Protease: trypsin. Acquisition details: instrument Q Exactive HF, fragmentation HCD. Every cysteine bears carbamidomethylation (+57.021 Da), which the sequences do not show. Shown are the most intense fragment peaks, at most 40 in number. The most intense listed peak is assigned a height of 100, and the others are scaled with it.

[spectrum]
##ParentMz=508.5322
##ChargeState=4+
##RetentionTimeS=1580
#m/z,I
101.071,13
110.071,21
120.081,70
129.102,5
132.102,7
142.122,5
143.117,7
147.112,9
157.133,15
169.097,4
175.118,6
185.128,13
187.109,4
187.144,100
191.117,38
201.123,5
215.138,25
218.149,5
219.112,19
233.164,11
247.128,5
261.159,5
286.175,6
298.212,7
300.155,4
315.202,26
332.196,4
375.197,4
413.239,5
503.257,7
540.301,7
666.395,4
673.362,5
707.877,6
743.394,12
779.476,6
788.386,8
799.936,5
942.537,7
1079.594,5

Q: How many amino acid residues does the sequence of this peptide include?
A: The peptide has 18 residues.

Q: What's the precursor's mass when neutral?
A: In daltons, 2030.100, from (m/z − 1.00728) × 4.

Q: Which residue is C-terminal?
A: Lysine [K].

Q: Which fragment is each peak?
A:
mz,ion
147.112,y_1
218.149,y_2
315.202,y_3
666.395,y_6
779.476,y_7
942.537,y_8
1079.594,y_9
540.301,y_9++
707.877,y_12++
743.394,y_13++
799.936,y_14++
215.138,b_2
286.175,b_3
129.102,y_1-H2O
201.123,y_2-NH3
187.144,a_2
157.133,internal-LA-CO
169.097,internal-PA
185.128,internal-LA
191.117,internal-AF-CO
219.112,internal-AF
233.164,internal-FL-CO
261.159,internal-FL
332.196,internal-LAF
110.071,imm(H)
120.081,imm(F)

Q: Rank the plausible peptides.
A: TLAFLASTFHYLLTHPAK
Confidence: secure, 99%

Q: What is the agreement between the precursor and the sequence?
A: The error is +0.4 ppm relative to the theoretical m/z of 508.5320.